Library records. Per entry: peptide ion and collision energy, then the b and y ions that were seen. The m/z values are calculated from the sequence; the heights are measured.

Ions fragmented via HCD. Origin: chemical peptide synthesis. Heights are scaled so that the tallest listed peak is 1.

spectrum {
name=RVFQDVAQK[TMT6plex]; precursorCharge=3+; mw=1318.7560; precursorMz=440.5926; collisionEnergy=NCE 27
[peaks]
> 252.671;0.070 y2²⁺
> 256.177;0.050 b2
> 266.156;0.070 b4²⁺
> 288.189;0.070 y3²⁺
> 323.669;0.120 b5²⁺
> 373.203;0.030 b6²⁺
> 376.276;0.490 y1
> 403.245;0.090 b3
> 504.334;0.540 y2
> 531.304;0.090 b4
> 575.371;0.610 y3
> 646.331;1.000 b5
> 674.440;0.020 y4
> 745.399;0.300 b6
> 789.467;0.020 y5
> 816.436;0.120 b7
}

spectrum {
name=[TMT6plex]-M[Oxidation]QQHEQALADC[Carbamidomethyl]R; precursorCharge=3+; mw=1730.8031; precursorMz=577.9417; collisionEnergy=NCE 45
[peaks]
> 175.119;0.140 y1
> 335.150;1.000 y2
> 377.206;0.080 b1
> 385.694;0.050 b4²⁺
> 450.177;0.020 y3
> 450.216;0.030 b5²⁺
> 505.264;0.090 b2
> 514.245;0.030 b6²⁺
> 521.214;0.080 y4
> 550.251;0.010 y9²⁺
> 633.323;0.140 b3
> 634.298;0.100 y5
> 705.335;0.120 y6
> 833.393;0.090 y7
> 962.436;0.080 y8
> 1099.495;0.010 y9
}

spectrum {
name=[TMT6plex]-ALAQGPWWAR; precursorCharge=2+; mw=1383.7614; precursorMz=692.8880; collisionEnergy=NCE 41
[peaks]
> 175.119;0.730 y1
> 246.156;0.150 y2
> 301.207;0.860 b1
> 358.187;0.030 y5²⁺
> 414.291;0.630 b2
> 432.235;0.120 y3
> 485.328;0.590 b3
> 486.246;0.010 y8²⁺
> 613.387;0.500 b4
> 618.315;0.040 y4
> 670.409;1.000 b5
> 715.367;0.150 y5
> 767.461;0.050 b6
> 772.389;0.240 y6
> 900.448;0.110 y7
> 953.541;0.200 b7
> 971.485;0.250 y8
> 1084.569;0.220 y9
> 1139.620;0.020 b8
}

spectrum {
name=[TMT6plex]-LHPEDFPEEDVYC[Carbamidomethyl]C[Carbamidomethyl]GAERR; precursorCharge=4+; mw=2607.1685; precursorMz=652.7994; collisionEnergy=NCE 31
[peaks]
> 166.114;0.030 y2²⁺
> 175.119;0.040 y1
> 240.660;0.030 b2²⁺
> 289.187;0.020 b3²⁺
> 331.220;0.030 y2
> 343.254;0.120 b1
> 353.708;0.090 b4²⁺
> 411.221;0.370 b5²⁺
> 480.313;0.520 b2
> 484.756;0.060 b6²⁺
> 533.282;0.020 b7²⁺
> 536.227;0.030 y8²⁺
> 547.565;0.170 y13³⁺
> 585.761;0.230 y9²⁺
> 643.274;0.080 y10²⁺
> 662.325;0.020 b9²⁺
> 706.409;0.020 b4
> 707.796;0.180 y11²⁺
> 710.295;0.150 y17³⁺
> 719.838;0.090 b10²⁺
> 769.372;0.020 b11²⁺
> 772.317;0.230 y12²⁺
> 820.843;1.000 y13²⁺
> 894.377;0.340 y14²⁺
> 951.891;0.360 y15²⁺
> 968.504;0.110 b6
> 1016.412;0.160 y16²⁺
> 1064.939;0.030 y17²⁺
}

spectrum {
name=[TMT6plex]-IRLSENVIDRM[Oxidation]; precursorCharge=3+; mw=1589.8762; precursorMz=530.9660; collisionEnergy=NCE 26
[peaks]
> 166.053;0.110 y1
> 250.181;0.050 b2²⁺
> 306.723;0.020 b3²⁺
> 322.154;0.260 y2
> 350.239;0.030 b4²⁺
> 414.761;0.160 b5²⁺
> 437.181;0.080 y3
> 471.782;0.130 b6²⁺
> 521.316;0.310 b7²⁺
> 550.265;0.190 y4
> 577.858;0.200 b8²⁺
> 635.372;1.000 b9²⁺
> 649.334;0.070 y5
> 713.422;0.030 b10²⁺
> 763.377;0.100 y6
> 1041.625;0.020 b7
}

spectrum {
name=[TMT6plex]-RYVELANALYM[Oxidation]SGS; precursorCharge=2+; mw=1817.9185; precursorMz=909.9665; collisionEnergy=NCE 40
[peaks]
> 106.050;0.020 y1
> 163.071;0.030 y2
> 250.103;0.020 y3
> 386.271;0.080 b1
> 397.139;0.030 y4
> 538.309;1.000 b7²⁺
> 549.335;0.030 b2
> 573.827;0.600 b8²⁺
> 630.369;0.150 b9²⁺
> 648.403;0.030 b3
> 711.901;0.020 b10²⁺
> 777.446;0.130 b4
> 890.530;0.050 b5
> 961.567;0.070 b6
> 1075.610;0.130 b7
> 1146.647;0.130 b8
> 1259.731;0.050 b9
}